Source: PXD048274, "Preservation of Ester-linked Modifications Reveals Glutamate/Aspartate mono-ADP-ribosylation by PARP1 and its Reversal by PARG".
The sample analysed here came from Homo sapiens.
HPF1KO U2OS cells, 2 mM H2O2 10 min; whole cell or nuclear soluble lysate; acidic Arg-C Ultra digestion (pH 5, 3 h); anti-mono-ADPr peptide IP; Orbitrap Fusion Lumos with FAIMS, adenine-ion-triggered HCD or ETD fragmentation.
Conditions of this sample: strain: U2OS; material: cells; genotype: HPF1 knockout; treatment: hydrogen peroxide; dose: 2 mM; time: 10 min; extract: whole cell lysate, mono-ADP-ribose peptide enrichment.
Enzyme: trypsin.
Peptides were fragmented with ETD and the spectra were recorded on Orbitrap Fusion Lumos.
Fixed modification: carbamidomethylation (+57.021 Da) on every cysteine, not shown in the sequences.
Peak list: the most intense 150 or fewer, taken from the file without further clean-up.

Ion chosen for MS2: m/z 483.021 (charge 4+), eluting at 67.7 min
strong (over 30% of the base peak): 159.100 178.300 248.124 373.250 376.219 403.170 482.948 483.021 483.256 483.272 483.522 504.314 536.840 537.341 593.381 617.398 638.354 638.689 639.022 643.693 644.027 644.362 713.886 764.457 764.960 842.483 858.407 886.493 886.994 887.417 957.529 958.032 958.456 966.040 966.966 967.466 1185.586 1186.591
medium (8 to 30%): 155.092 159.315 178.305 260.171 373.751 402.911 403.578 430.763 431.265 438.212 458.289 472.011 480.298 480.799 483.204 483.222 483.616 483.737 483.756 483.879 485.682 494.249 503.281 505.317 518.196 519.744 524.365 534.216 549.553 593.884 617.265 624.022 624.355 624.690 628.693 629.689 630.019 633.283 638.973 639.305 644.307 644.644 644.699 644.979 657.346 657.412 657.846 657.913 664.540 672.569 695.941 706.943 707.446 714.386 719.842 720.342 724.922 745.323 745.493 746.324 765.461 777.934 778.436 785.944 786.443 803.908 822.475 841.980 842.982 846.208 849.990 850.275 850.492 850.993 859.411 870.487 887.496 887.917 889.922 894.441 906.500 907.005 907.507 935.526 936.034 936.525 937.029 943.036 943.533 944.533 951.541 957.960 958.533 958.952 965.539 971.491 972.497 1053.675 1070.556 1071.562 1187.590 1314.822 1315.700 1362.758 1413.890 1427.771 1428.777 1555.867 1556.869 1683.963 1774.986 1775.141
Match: TEKKLKDVLLQVDDER [99%]
Modifications: none | Formula: C83H145N23O29 | Calculated mass: 1928.0579 Da | Matched intensity: 51% | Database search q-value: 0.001 | Protein match: Myosin-9 (MYH9, P35579) | Protein positions: 1840-1855 | Organism: Homo sapiens | Neutral mass: 1928.055 Da
Matched peaks:
534.216 → y4
633.283 → y5 +V
159.100 → z1 +R
403.170 → z3 +DE
518.196 → z4 +D
617.265 → z5 +V
745.323 → z6 +Q
858.407 → z7 +L
971.491 → z8 +L
1070.556 → z9 +V
1185.586 → z10 +D
657.346 → z11^2 +K
713.886 → z12^2 +L
777.934 → z13^2 +K
841.980 → z14^2 +K
906.500 → z15^2 +E
248.124 → c2 +TE
376.219 → c3 +K
504.314 → c4 +K
617.398 → c5 +L
745.493 → c6 +K
373.250 → c6^2
430.763 → c7^2 +D
480.298 → c8^2 +V
536.840 → c9^2 +L
593.381 → c10^2 +L
657.412 → c11^2 +Q
706.943 → c12^2 +V
764.457 → c13^2 +D
886.493 → c15^2 +DE
859.411 → z7+H
972.497 → z8+H
1071.562 → z9+H
1186.591 → z10+H
1427.771 → z12+H
1555.867 → z13+H
1683.963 → z14+H
483.021 → precursor^4
643.693 → precursor^3
373.751 → c6^2 M+1
431.265 → c7^2 M+1
505.317 → c4 M+1
537.341 → c9^2 M+1
593.884 → c10^2 M+1
644.027 → precursor^3 M+1
644.362 → precursor^3 M+2
644.699 → precursor^3 M+3
657.846 → z11^2 M+1
657.913 → c11^2 M+1
707.446 → c12^2 M+1
714.386 → z12^2 M+1
746.324 → z6 M+1
764.960 → c13^2 M+1
765.461 → c13^2 M+2
778.436 → z13^2 M+1
842.483 → z14^2 M+1
842.982 → z14^2 M+2
886.994 → c15^2 M+1
887.496 → c15^2 M+2
907.005 → z15^2 M+1
907.507 → z15^2 M+2
1187.590 → z10+H M+1
1428.777 → z12+H M+1
1556.869 → z13+H M+1